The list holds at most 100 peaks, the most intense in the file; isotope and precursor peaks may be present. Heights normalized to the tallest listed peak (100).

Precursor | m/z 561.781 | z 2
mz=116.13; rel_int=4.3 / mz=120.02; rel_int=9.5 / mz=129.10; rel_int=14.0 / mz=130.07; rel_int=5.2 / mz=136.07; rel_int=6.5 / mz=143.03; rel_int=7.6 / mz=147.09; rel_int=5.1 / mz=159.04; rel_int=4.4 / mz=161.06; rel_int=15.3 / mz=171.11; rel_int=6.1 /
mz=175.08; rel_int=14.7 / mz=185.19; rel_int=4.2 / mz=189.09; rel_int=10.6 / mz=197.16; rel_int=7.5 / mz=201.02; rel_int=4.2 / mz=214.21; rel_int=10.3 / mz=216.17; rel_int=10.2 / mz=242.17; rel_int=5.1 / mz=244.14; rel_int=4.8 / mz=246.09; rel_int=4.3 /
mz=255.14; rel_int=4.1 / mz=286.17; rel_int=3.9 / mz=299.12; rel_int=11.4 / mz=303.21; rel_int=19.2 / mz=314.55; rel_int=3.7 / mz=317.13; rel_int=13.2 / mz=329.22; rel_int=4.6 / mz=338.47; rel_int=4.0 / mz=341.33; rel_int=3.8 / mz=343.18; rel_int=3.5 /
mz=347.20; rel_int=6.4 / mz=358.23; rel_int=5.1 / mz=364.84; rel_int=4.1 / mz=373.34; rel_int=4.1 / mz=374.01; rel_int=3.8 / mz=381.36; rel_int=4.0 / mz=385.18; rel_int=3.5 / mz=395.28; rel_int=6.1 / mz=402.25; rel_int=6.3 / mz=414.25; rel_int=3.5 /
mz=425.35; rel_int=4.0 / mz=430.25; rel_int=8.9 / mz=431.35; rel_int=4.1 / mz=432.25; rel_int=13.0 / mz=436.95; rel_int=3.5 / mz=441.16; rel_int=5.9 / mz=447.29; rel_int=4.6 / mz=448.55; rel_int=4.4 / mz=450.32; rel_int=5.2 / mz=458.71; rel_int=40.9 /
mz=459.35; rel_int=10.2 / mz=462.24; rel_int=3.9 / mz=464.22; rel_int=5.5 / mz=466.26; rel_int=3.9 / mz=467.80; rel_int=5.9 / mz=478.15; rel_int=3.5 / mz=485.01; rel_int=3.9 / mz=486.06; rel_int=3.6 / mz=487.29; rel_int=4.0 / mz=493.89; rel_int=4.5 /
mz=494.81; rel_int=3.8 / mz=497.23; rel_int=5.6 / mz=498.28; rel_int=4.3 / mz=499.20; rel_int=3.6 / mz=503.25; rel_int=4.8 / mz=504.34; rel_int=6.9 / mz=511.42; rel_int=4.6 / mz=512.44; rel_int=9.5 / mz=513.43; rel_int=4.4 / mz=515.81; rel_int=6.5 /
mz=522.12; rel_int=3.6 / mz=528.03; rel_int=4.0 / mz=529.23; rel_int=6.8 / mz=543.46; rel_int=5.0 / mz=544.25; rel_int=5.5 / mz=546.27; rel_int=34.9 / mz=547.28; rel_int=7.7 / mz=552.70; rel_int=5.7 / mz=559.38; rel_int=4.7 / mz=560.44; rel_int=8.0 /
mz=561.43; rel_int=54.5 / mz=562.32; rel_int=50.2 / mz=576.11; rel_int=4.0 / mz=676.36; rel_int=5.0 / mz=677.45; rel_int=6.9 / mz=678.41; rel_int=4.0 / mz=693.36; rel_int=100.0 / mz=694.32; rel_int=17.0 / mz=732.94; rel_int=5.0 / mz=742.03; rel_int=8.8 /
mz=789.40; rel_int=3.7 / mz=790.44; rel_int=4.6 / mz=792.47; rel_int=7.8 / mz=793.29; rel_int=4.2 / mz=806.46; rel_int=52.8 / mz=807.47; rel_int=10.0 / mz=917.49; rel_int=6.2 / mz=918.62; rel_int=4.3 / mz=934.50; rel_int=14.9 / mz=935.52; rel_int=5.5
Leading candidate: TSQIFNEGAR
P(correct): 99%
Modified residues: none; Molecular formula: C47H75N15O17; Calculated monoisotopic mass: 1121.5465 Da; Intensity explained: 49%; Source protein: Translocation/assembly module TamB domain-containing protein (N4G62_08225, A0ABU5LPZ6); Order not shown by the fragments: T1-S2
Peak labels:
| m/z | ion |
|---|---|
| 175.08 | y_1 |
| 246.09 | y_2 |
| 303.21 | y_3 |
| 432.25 | y_4 |
| 546.27 | y_5 |
| 693.36 | y_6 |
| 806.46 | y_7 |
| 934.50 | y_8 |
| 189.09 | b_2 |
| 317.13 | b_3 |
| 430.25 | b_4 |
| 286.17 | y_3-NH3 |
| 414.25 | y_4-H2O |
| 529.23 | y_5-NH3 |
| 676.36 | y_6-NH3 |
| 789.40 | y_7-NH3 |
| 917.49 | y_8-NH3 |
| 458.71 | y_8-H2O^2 |
| 171.11 | b_2-H2O |
| 299.12 | b_3-H2O |
| 559.38 | b_5-H2O |
| 161.06 | a_2 |
| 402.25 | a_4 |
| 120.02 | imm(F) |
| 547.28 | y_5 M+1 |
| 694.32 | y_6 M+1 |
| 807.47 | y_7 M+1 |
| 918.62 | y_8-NH3 M+1 |
| 935.52 | y_8 M+1 |

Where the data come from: Species in the dataset: Rhizobium sp. Leaf68 and Sphingomonas sp. Leaf257. Digestion was done with trypsin. Measured on Orbitrap Fusion (HCD). Fragment m/z values are accurate only to about 0.5.